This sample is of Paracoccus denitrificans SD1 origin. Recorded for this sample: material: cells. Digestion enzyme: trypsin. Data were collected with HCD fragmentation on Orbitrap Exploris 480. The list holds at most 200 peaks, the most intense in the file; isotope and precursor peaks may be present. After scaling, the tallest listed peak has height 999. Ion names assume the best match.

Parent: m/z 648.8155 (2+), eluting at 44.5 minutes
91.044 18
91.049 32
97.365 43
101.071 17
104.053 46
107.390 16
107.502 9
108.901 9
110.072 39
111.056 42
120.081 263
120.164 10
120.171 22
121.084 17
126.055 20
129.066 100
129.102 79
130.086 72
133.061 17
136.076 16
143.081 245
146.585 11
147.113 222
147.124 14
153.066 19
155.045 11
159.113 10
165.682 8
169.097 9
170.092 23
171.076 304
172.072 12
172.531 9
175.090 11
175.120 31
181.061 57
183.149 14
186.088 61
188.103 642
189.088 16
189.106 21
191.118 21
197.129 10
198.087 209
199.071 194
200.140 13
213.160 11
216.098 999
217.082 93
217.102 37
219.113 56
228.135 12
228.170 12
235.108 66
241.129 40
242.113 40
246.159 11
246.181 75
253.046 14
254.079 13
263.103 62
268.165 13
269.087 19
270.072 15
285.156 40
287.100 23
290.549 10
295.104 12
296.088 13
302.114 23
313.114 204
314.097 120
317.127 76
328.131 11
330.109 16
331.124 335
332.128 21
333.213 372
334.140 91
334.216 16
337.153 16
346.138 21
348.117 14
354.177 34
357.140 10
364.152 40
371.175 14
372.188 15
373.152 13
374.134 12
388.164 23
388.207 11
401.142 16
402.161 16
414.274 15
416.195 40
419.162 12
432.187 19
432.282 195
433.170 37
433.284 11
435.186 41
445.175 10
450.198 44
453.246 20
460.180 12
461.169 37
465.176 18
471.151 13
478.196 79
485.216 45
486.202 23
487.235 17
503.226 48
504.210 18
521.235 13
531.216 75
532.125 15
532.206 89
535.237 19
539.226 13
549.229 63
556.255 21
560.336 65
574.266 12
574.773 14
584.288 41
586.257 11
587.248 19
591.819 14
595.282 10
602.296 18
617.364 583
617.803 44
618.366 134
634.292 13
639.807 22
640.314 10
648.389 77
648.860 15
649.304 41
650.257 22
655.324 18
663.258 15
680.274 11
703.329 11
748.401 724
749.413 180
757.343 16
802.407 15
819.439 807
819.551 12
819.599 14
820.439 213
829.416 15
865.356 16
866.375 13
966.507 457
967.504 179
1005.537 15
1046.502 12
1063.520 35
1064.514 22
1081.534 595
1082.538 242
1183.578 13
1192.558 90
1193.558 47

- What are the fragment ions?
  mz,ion
147.113,y_1 +K
246.181,y_2 +V
333.213,y_3 +S
432.282,y_4 +V
560.336,y_5 +Q
617.364,y_6 +G
748.401,y_7 +M
819.439,y_8 +A
966.507,y_9 +F
1081.534,y_10 +D
216.098,b_2 +NT
331.124,b_3 +D
478.196,b_4 +F
549.229,b_5 +A
680.274,b_6 +M
865.356,b_8 +GQ
129.102,y_1-H2O
130.086,y_1-NH3
228.170,y_2-H2O
414.274,y_4-H2O
802.407,y_8-NH3
1063.520,y_10-H2O
198.087,b_2-H2O
199.071,b_2-NH3
313.114,b_3-H2O
314.097,b_3-NH3
460.180,b_4-H2O
461.169,b_4-NH3
531.216,b_5-H2O
532.206,b_5-NH3
188.103,a_2
450.198,a_4
521.235,a_5
639.807,p-H2O 2+
186.088,internal GQ
189.088,internal TD-CO
191.118,internal FA-CO
200.140,internal QV-CO
217.082,internal TD
219.113,internal FA
228.135,internal QV
235.108,internal DF-CO
263.103,internal DF
285.156,internal GQV
317.127,internal MGQ
334.140,internal DFA
346.138,internal TDF-H2O
364.152,internal TDF
372.188,internal GQVS
388.164,internal AMGQ
416.195,internal MGQV
435.186,internal TDFA
465.176,internal DFAM
101.071,immonium Q
104.053,immonium M
120.081,immonium F
121.084,immonium F 13C
189.106,a_2 13C
217.102,b_2 13C
332.128,b_3 13C
334.216,y_3 13C
433.284,y_4 13C
618.366,y_6 13C
640.314,p-H2O 2+ 13C
820.439,y_8 13C
967.504,y_9 13C
1082.538,y_10 13C

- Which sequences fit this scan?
  NTDFAMGQVSVK (confidence 0.99)

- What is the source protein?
  Acetyl-coenzyme A synthetase (acsA, A1BAR9), residues 58 to 69.

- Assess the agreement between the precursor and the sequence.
  A theoretical m/z of 648.8163 puts the error at -1.2 ppm.

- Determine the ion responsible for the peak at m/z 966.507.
  m/z: 966.507 | Ion: y_9 | Description: the last 9 residues (FAMGQVSVK), charge 1+

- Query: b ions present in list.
  b2, b3, b4, b5, b6 and b8.